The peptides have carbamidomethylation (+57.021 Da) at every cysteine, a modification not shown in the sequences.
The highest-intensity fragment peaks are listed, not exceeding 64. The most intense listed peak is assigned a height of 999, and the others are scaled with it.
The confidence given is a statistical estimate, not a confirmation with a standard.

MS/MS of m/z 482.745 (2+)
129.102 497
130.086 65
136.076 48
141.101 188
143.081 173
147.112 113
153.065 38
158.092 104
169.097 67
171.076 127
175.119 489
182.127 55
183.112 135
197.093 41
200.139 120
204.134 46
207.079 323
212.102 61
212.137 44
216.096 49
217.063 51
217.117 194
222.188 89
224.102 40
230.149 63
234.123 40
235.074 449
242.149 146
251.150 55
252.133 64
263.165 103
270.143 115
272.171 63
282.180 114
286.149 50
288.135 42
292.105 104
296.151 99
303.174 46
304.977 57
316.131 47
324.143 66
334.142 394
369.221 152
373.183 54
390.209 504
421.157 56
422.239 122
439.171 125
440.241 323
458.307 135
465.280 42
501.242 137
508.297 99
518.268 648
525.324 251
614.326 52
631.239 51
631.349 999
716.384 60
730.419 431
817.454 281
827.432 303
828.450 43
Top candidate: M[Oxidation]SVLQSQR
Match confidence: confident
Mods: oxidation on M1 | Formula: C38H69N13O14S | Theoretical neutral mass: 963.4808 Da | Cleavages seen: 7 of 7 | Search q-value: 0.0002 | Protein: Histone-lysine N-methyltransferase SETDB1 (Setdb1, O88974) | Neutral mass: 963.475 Da
Marked peaks: 631.349: y5; 518.268: y4; 390.209: y3; 175.119: y1; 235.074: b2; 730.419: y6; 334.142: b3; 207.079: a2; 817.454: y7; 242.149: LQ internal; 501.242: y4-NH3; 171.076: b2-CH4SO; 270.143: b3-CH4SO; 158.092: y1-NH3; 373.183: y3-NH3; 614.326: y5-NH3; 217.063: b2-H2O; 286.149: y2-NH3; 216.096: QS internal; 316.131: b3-H2O; 303.174: y2

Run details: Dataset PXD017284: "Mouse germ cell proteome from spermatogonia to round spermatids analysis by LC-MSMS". Source organism: Mus musculus. Recorded for this sample: material: male germ cells; fraction: fraction 4. Cleavage enzyme: trypsin. The instrument in this experiment was Q Exactive HF; ions were fragmented by HCD.